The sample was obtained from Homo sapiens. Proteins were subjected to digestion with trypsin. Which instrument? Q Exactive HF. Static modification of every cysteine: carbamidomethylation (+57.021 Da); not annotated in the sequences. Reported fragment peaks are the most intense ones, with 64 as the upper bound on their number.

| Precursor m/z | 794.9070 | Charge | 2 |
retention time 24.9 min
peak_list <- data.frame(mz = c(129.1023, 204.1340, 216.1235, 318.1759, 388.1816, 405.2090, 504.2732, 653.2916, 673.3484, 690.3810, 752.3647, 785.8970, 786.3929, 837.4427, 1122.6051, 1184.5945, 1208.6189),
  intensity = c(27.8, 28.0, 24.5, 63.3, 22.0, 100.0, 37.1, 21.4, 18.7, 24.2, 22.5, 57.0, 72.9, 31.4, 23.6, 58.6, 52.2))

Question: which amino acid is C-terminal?
Lysine, symbol K.

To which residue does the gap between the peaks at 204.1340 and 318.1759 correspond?
That is a gap of 114.0419, so it matches asparagine (N) (residue mass 114.0429).

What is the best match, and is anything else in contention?
KDHSGQVFSVVSNGK
Probability: 0.99

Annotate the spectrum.
129.1023 [y1-H2O], 204.1340 [y2], 318.1759 [y3], 388.1816 [y4-NH3], 405.2090 [y4], 504.2732 [y5], 653.2916 [b6], 673.3484 [y13^2], 690.3810 [y7], 752.3647 [b7], 785.8970 [precursor-H2O^2], 786.3929 [precursor-NH3^2], 837.4427 [y8], 1184.5945 [b11], 1208.6189 [y12]

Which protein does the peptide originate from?
Thrombospondin-1 (THBS1, P07996), residues 110 to 124.

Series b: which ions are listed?
b6, b7 and b11.

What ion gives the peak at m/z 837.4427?
m/z 837.4427 is y8: the last 8 residues (FSVVSNGK), charge 1+.

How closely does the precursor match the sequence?
Theoretical m/z = 794.9075, thus error = -0.7 ppm.